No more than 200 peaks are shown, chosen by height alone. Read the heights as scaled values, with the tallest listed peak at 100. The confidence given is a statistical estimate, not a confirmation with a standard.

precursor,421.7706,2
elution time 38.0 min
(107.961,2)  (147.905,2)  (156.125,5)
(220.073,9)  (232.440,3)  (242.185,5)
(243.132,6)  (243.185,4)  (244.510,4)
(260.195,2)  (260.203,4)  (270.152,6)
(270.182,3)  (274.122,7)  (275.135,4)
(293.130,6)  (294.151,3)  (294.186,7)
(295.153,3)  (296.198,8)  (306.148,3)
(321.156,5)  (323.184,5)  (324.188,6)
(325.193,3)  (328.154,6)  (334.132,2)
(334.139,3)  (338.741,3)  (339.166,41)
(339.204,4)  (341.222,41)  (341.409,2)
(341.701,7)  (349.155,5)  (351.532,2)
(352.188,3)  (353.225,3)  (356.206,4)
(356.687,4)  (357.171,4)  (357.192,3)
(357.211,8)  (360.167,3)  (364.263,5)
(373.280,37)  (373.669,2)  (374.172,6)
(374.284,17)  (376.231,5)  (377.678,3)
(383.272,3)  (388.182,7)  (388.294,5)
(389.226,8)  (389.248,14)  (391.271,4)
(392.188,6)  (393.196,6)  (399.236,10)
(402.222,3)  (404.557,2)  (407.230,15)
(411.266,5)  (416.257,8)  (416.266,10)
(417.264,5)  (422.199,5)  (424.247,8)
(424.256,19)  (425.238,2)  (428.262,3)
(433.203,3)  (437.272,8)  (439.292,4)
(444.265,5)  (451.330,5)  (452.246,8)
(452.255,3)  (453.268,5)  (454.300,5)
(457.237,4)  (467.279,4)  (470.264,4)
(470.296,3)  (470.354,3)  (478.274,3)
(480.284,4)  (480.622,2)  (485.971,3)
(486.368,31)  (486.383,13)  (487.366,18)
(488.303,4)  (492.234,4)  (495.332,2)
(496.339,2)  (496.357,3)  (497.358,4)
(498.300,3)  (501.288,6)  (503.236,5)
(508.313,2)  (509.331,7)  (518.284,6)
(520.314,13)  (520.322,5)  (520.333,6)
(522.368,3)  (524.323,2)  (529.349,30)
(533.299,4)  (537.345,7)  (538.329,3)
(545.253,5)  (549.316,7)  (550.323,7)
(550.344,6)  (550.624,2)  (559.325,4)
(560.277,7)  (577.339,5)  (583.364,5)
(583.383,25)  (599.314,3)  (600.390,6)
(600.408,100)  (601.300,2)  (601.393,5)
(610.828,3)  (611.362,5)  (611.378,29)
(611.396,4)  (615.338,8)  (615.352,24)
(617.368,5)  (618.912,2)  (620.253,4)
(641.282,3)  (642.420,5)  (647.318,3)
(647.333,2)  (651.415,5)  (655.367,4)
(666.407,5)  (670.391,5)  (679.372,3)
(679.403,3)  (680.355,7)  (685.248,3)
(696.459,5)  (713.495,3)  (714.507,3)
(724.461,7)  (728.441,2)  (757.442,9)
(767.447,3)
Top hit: ELNIILK - 0.35; ELNLLIK - 0.35
Leucine and isoleucine cannot be told apart here.
Peak labels, assuming the first: 600.408 [y5]; 339.166 [b3-H2O]; 373.280 [y3]; 486.368 [y4]; 583.383 [y5-NH3]; 374.284 [y3 13C]; 452.246 [b4-H2O]; 243.132 [b2]; 454.300 [internal-LNII]; 696.459 [y6-NH3]; 242.185 [y2-H2O]; 357.171 [b3]; 470.264 [b4]; 679.403 [b6-NH3]; 713.495 [y6]; 260.195 [y2]

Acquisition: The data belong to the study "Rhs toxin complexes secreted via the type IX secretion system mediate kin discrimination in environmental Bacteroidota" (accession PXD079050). Sample origin: Chryseobacterium nematophagum. Experimental condition: material: culture supernatant (secreted proteins); genotype: wild type; time: overnight culture; extract: TCA precipitation. The protease used was trypsin. These spectra were measured on timsTOF HT.